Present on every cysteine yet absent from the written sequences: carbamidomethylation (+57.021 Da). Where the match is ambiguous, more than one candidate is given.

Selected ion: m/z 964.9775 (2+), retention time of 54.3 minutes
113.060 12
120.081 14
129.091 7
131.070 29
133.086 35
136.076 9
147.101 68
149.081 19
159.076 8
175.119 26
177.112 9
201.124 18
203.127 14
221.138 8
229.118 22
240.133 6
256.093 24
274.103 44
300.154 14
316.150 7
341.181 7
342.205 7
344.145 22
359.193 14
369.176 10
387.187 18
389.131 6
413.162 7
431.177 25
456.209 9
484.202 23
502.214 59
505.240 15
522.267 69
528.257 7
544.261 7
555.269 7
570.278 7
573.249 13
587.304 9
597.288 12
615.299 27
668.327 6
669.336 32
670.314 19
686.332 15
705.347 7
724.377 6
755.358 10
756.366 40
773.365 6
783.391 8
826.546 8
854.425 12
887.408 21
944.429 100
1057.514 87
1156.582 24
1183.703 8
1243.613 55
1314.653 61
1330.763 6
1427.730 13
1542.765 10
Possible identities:
1) ASDLDIASVLGMSFPSYR	99%
Modifications: none
Monoisotopic mass: 1927.9350 Da
Explained intensity: 75%
Bond coverage: 14 of 17
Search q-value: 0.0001
Measured neutral mass: 1927.940 Da
Order not shown by the fragments: A1-S2, P15-Y17
Assigned peaks: y1 at 175.119 | y4 at 522.267 | y5 at 669.336 | y6 at 756.366 | y7 at 887.408 | y8 at 944.429 | y9 at 1057.514 | y10 at 1156.582 | y11 at 1243.613 | y12 at 1314.653 | y13 at 1427.730 | y14 at 1542.765 | b2 at 159.076 | b3 at 274.103 | b4 at 387.187 | b5 at 502.214 | b6 at 615.299 | b7 at 686.332 | b8 at 773.365 | y4-NH3 at 505.240 | y10-NH3^2 at 570.278 | b3-H2O at 256.093 | b4-H2O at 369.176 | b5-H2O at 484.202 | b6-H2O at 597.288 | b7-H2O at 668.327 | b8-H2O at 755.358 | b9-H2O at 854.425 | a4 at 359.193 | a6 at 587.304 | internal-DL-CO at 201.124 | internal-DL at 229.118 | internal-DIA at 300.154 | internal-SDL at 316.150 | internal-LDI at 342.205 | internal-DLD at 344.145 | internal-SDLD at 431.177 | imm F at 120.081 | imm Y at 136.076

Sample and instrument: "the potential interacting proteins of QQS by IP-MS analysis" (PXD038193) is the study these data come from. Sample organism: Arabidopsis thaliana. The study looks for proteins that interact with QQS in Arabidopsis anthers at flower stages 12-15. Anthers from plants overexpressing tagged QQS (35S:QQS-Flag or 35S:QQS-GFP) and from wild type were immunoprecipitated with anti-FLAG or anti-GFP and analysed by MS. Wild type serves as the background control for each tag. Sample details: material: anthers; time: flower stage 12-15; genotype: wild type; extract: anti-FLAG immunoprecipitation. Proteolysis was carried out with trypsin. The spectra come from LTQ, and fragmentation was by HCD.